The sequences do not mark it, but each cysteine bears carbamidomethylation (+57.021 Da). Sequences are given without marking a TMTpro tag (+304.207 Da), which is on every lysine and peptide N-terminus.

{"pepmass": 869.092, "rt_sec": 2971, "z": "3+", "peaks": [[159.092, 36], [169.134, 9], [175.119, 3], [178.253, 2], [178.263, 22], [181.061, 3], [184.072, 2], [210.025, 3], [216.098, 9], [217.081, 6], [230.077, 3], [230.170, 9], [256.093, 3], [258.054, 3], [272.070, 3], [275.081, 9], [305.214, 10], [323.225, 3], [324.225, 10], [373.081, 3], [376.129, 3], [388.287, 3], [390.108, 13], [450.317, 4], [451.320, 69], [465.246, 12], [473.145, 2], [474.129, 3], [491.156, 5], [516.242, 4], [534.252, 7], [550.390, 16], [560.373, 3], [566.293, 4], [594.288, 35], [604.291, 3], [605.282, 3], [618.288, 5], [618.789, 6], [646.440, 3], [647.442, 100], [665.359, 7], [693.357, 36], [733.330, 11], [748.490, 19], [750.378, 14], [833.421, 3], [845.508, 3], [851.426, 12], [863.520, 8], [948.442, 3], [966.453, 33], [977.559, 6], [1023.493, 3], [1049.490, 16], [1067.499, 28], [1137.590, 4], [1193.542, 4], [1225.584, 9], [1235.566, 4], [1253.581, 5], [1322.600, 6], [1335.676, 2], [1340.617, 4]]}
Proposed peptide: CEVGTDTWSQCNDTPVK
Probability correct: 99%
Modified residues: only the fixed ones | Formula: C97[13C]14H175N25[15N]4O38S2 | Theoretical neutral mass: 2604.2445 Da | Share of listed intensity explained: 80% | Backbone bonds with an ion: 16 of 16 | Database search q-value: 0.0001 | Protein: Myomesin-1 (Myom1, Q62234)
Annotated peaks: {"y1": 451.32, "y2": 550.39, "y3": 647.44, "y3^2": 324.23, "y4": 748.49, "y5": 863.52, "y6": 977.56, "y7": 1137.59, "b1": 465.25, "b2": 594.29, "b3": 693.36, "b4": 750.38, "b5": 851.43, "b6": 966.45, "b7": 1067.50, "b8": 1253.58, "b9": 1340.62, "y5-H2O": 845.51, "b5-H2O": 833.42, "b6-H2O": 948.44, "b7-H2O": 1049.49, "b8-H2O": 1235.57, "b9-H2O": 1322.60, "a2": 566.29, "a3": 665.36, "a8": 1225.58, "int. SQ": 216.10, "int. TD": 217.08, "int. ND": 230.08, "int. CN": 275.08, "int. SQC": 376.13, "int. CND": 390.11, "int. CNDT": 491.16, "imm(W)": 159.09, "tag ion": 305.21}

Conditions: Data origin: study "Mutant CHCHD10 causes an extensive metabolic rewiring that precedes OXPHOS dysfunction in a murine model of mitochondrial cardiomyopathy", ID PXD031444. Sampled organism(s): Mus musculus. Sample details: material: heart. The protease used was trypsin. Run on Orbitrap Fusion Lumos, fragmented with HCD.